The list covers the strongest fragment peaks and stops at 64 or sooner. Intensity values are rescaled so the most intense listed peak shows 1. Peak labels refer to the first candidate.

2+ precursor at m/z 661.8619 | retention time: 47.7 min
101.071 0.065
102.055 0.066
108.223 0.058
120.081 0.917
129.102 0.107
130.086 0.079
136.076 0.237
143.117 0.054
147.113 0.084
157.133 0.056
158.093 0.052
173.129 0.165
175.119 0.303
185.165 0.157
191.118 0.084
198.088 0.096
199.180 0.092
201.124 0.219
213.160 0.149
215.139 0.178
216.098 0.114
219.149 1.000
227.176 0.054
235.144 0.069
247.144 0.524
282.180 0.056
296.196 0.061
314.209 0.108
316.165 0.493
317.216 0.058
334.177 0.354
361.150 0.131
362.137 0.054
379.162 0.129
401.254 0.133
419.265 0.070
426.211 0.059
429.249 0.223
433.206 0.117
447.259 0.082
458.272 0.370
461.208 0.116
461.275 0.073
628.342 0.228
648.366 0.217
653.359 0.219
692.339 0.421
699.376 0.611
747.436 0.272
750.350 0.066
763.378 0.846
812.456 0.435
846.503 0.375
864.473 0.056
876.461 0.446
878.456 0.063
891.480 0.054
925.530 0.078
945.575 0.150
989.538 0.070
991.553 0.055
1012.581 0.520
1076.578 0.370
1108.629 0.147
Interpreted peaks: y1 +R 175.119, y4 +PSV 458.272, y6 +SM(+15.99) 692.339, y7 +A 763.378, y8 +I 876.461, y9 +L 989.538, y10 +S 1076.578, b2 +FV 247.144, b3 +S 334.177, b4 +L 447.259, y1-NH3 158.093, y6-CH4SO 628.342, y7-CH4SO 699.376, y10-CH4SO 1012.581, b3-H2O 316.165, b4-H2O 429.249, a2 219.149, a4 419.265, int SL-CO 173.129, int LI-CO 199.180, int SL 201.124, int LI 227.176, int SLI-H2O 296.196, int SLI 314.209, immonium F 120.081
Candidate peptides:
1) FVSLIASM(+15.99)PSVR: 0.99
Modified residues: oxidation on M8; Molecular formula: C59H99N15O17S; Mass error: +2.1 ppm; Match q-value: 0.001; Source protein: F-ATPase gamma subunit (CAUS1442_LOCUS12846, A0A7R9ZQV6); Protein positions: 69-80; Taxon: Craspedostauros australis; Order not fixed by the main ion series: F1-V2, S7-M8, P9-V11

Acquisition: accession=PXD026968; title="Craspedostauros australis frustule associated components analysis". Sample species: Craspedostauros australis. Proteomic characterization of frustule associated components (FACs) from the fouling diatom Craspedostauros australis, to identify the polypeptide (caFAP1) that forms the cell wall coating. Anion-exchange purified FACs were analysed as gel bands, and the whole urea/DTT cell wall extract was analysed in gel pieces. Experimental condition: material: frustule (cell wall) extract. The digest was prepared with trypsin. Which instrument? Q Exactive HF.